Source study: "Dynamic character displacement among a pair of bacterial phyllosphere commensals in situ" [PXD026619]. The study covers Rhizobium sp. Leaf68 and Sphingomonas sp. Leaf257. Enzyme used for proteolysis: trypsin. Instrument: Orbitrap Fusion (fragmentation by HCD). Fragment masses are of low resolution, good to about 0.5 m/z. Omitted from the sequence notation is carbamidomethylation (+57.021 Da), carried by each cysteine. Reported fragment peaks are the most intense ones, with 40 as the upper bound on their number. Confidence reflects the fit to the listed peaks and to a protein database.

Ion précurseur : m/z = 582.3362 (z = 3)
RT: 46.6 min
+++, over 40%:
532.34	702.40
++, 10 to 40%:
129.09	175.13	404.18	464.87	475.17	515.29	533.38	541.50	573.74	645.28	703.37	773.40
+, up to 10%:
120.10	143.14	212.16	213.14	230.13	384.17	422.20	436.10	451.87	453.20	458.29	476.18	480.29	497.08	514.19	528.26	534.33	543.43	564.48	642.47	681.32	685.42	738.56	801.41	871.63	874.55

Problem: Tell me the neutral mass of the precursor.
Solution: 1743.987 Da = 3 × (m/z − 1.00728).

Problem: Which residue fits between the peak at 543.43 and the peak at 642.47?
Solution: With a residue mass of 99.07, valine (V) matches the gap of 99.04.

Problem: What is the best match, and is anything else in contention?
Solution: TKTVLVTGATAGIGAGTAR (0.98)

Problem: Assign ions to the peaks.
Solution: {"532.34": "y6", "702.40": "y8", "533.38": "y6+i", "404.18": "y4", "475.17": "y5", "645.28": "y7", "703.37": "y8+i", "175.13": "y1", "515.29": "y6-17", "773.40": "y9", "230.13": "b2", "642.47": "b6", "543.43": "b5", "685.42": "y8-17", "874.55": "y10", "213.14": "b2-17", "212.16": "b2-18", "458.29": "y5-17", "871.63": "b9"}

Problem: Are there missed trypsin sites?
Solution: The sequence shows 1: after K2.

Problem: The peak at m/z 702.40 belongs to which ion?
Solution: The peak at m/z 702.40 is the ion y8, which here means the last 8 residues (GIGAGTAR), charge 1+.